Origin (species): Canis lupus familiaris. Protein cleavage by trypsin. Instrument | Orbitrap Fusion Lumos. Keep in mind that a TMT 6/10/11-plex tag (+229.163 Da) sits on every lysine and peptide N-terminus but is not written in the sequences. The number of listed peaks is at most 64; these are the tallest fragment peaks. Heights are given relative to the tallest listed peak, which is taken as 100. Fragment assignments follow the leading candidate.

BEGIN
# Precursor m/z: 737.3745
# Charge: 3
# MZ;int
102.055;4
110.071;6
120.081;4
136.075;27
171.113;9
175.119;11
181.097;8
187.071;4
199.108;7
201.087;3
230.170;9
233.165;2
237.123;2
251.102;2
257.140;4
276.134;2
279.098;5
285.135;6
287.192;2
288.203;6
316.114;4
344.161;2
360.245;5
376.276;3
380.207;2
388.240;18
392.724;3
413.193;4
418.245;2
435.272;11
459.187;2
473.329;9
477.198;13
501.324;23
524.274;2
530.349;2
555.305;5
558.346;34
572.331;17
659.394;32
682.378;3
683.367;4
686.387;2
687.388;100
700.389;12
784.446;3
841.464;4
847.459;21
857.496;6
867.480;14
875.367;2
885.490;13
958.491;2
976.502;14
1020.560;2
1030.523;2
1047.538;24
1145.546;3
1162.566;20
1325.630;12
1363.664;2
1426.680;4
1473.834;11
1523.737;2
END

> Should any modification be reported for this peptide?
No, nothing to report.

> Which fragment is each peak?
175.119 (y1 +R); 288.203 (y2 +L); 435.272 (y3 +F); 572.331 (y4 +H); 700.389 (y5 +Q); 847.459 (y6 +F); 976.502 (y7 +E); 1047.538 (y8 +A); 524.274 (y8²⁺); 1162.566 (y9 +D); 1325.630 (y10 +Y); 1426.680 (y11 +T); 1523.737 (y12 +P); 287.192 (b1 +G); 388.240 (b2 +T); 501.324 (b3 +I); 558.346 (b4 +G); 687.388 (b5 +E); 784.446 (b6 +P); 885.490 (b7 +T); 1363.664 (b11); 418.245 (y3-NH3); 555.305 (y4-NH3); 683.367 (y5-NH3); 958.491 (y7-H2O); 867.480 (b7-H2O); 360.245 (a2); 473.329 (a3); 530.349 (a4); 659.394 (a5); 857.496 (a7); 171.113 (internal-IG); 181.097 (internal-PT-H2O); 187.071 (internal-GE); 199.108 (internal-PT); 201.087 (internal-AE); 251.102 (internal-YD-CO); 257.140 (internal-HF-CO); 276.134 (internal-FQ); 279.098 (internal-YD); 285.135 (internal-HF); 316.114 (internal-DAE); 413.193 (internal-FQH); 477.198 (internal-PTYD); 102.055 (immonium E); 110.071 (immonium H); 120.081 (immonium F); 136.075 (immonium Y); 230.170 (cleaved tag)

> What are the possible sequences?
1) GTIGEPTYDAEFQHFLR - near certain, 99%

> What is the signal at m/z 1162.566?
m/z 1162.566 is due to y9, that is, the last 9 residues (DAEFQHFLR), charge 1+.

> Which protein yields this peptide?
Cytoplasmic dynein 1 heavy chain 1 (DYNC1H1, A0A8C0S0J3), residues 3894 to 3910.